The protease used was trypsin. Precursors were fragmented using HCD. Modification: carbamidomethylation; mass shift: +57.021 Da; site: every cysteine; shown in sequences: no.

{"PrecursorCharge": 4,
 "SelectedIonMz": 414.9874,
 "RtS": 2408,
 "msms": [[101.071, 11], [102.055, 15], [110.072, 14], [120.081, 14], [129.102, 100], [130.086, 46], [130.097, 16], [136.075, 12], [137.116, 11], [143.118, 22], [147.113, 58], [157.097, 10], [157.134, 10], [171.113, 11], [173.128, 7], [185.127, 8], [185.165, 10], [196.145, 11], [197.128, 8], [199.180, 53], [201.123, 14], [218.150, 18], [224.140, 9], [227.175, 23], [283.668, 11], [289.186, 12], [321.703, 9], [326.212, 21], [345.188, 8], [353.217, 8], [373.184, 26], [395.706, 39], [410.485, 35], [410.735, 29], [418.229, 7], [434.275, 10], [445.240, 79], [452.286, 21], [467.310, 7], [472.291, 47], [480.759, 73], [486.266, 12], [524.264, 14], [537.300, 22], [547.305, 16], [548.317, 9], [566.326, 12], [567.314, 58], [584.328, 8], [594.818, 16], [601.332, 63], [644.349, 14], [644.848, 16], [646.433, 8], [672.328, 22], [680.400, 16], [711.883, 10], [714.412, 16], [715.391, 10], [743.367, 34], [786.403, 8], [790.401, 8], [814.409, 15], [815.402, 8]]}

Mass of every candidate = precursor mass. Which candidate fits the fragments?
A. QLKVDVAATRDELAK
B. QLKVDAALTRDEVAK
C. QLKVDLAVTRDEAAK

Best fit: C
Ion matches (b and y): 5 for A, 5 for B and 11 for C.

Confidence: secure
Annotation:
101.071,a1
102.055,Imm-E
129.102,y1-H2O
130.086,y1-NH3
143.118,internal AV-CO
147.113,y1
157.134,internal LA-CO
171.113,internal AV
185.127,internal LA
201.123,y2-NH3
218.150,y2
224.140,b2-H2O
283.668,b5-H2O++
289.186,y3
353.217,b3-NH3
373.184,internal TRD
395.706,y7++
410.485,precursor-H2O++++
410.735,precursor-NH3++++
418.229,y4
445.240,y8++
452.286,b4-NH3
480.759,y9++
537.300,y10++
566.326,b5-H2O
567.314,b5-NH3
594.818,y11++
644.349,y12++
644.848,y12++ M+1
672.328,y6-NH3
680.400,b6-NH3
711.883,b13-NH3++
790.401,y7